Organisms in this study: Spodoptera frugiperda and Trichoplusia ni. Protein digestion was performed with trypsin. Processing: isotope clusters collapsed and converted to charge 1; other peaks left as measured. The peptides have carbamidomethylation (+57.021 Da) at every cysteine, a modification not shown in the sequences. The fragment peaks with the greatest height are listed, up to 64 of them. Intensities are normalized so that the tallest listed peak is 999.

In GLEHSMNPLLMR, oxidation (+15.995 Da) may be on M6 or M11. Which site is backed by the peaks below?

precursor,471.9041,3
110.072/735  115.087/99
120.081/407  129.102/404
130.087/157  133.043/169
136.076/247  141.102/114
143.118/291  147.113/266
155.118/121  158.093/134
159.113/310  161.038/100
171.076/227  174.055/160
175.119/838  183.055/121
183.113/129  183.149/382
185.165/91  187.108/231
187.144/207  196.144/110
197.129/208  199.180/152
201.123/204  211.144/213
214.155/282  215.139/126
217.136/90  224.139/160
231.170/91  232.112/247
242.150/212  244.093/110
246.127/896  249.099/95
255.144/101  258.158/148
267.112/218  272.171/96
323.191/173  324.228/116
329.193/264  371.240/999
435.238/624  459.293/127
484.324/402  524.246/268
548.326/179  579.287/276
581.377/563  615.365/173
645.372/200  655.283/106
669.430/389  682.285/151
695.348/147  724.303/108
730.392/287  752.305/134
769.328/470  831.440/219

Fits M11, not M6: y3 at 435.238, y5 at 645.372 and b7 at 769.328. The residue carrying it is M11: GLEHSMNPLLM[Oxidation]R.

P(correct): 0.99
Annotation: 110.072 is H immonium | 143.118 is a2 | 158.093 is y1-NH3 | 175.119 is y1 | 258.158 is y2-CH4SO | 323.191 is y5 2+ | 324.228 is internal-PLL | 371.240 is y3-CH4SO | 435.238 is y3 | 484.324 is y4-CH4SO | 524.246 is b5 | 548.326 is y4 | 581.377 is y5-CH4SO | 645.372 is y5 | 655.283 is b6 | 752.305 is b7-NH3 | 769.328 is b7